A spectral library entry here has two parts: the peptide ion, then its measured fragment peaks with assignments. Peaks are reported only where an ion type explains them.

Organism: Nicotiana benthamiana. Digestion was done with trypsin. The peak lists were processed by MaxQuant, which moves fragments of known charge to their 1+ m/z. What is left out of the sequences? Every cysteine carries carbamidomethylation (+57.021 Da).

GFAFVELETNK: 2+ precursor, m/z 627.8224
102.055 -> 125 "Imm-E"
120.081 -> 808 "Imm-F"
129.102 -> 286 "y1-18"
147.113 -> 181 "y1"
177.102 -> 1000 "a2"
205.097 -> 869 "b2"
261.154 -> 200 "y2"
276.134 -> 764 "b3"
362.203 -> 252 "y3"
491.246 -> 184 "y4"
604.331 -> 283 "y5"
715.359 -> 143 "y6-18"
733.372 -> 800 "y6"
832.441 -> 932 "y7"
979.509 -> 660 "y8"
1050.545 -> 450 "y9"
Posterior probability: 0.99

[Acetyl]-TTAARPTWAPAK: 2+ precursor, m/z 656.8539
129.102 -> 56 "y1-18"
130.086 -> 35 "y1-17"
147.113 -> 92 "y1"
159.092 -> 11 "Imm-W"
218.150 -> 22 "y2"
227.102 -> 17 "b2-18"
297.192 -> 12 "y3-18"
315.203 -> 193 "y3"
386.240 -> 24 "y4"
543.287 -> 23 "b5"
741.391 -> 17 "b7"
770.423 -> 20 "y7"
899.472 -> 12 "a8"
927.466 -> 57 "b8"
970.509 -> 95 "a9"
998.504 -> 334 "b9"
1138.601 -> 25 "a11"
1166.594 -> 57 "b11"
1169.645 -> 22 "y11"
1312.696 -> 1000 "precursor"
Posterior probability: 0.98